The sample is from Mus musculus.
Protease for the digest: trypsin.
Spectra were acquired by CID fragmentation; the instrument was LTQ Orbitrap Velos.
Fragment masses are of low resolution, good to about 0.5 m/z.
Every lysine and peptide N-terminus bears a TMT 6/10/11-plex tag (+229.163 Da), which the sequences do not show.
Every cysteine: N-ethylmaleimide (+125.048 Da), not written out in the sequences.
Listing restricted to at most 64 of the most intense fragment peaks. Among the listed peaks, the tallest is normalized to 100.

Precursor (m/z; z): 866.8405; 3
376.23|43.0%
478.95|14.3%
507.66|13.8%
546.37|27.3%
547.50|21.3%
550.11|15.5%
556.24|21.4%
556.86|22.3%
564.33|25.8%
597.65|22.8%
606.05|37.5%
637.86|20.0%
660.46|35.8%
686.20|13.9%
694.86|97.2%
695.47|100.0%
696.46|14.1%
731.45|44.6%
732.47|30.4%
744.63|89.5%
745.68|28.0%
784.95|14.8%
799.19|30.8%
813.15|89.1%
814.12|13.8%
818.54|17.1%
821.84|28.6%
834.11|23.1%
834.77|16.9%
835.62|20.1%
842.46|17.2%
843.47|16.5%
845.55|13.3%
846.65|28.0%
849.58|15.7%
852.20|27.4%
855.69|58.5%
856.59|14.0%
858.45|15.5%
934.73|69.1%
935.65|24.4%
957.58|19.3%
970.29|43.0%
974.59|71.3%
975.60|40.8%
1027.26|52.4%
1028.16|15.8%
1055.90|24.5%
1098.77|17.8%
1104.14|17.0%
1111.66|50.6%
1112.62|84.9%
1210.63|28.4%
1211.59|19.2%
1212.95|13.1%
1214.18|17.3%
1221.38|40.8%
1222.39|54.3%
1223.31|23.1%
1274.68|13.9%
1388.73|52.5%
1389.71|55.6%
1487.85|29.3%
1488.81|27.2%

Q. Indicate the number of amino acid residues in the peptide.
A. The peptide has 17 residues.

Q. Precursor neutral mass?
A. 2597.500 Da, which is the difference m/z − 1.00728 multiplied by 3.

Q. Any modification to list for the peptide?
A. No reportable modification.

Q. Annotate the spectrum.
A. y1 376.23, y3 546.37, y4 660.46, y5 731.45, y7 974.59, y8 1111.66, y8^2 556.24, y9 1210.63, y9^2 606.05, y13^2 821.84, b4^2 478.95, b6^2 564.33, b7^2 637.86, b8 1388.73, b8^2 694.86, b9 1487.85, b9^2 744.63, b10^2 813.15, b12^2 934.73, b13^2 970.29, b14^2 1027.26, b15^2 1055.90, y6-H2O 842.46, y7-NH3 957.58, y7 iso1 975.60, y9 iso1 1211.59, b8 iso1 1389.71, b9 iso1 1488.81

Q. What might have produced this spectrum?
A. KIQQGLFDVHNEANGIK - 99%

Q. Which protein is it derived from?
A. Ras-related protein Rab-2B (Rab2b, P59279), residues 170 to 186.

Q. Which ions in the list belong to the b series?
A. b4, b6, b7, b8, b9, b10, b12, b13, b14 and b15.

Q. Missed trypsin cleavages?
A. 1; cleavage was missed after K1.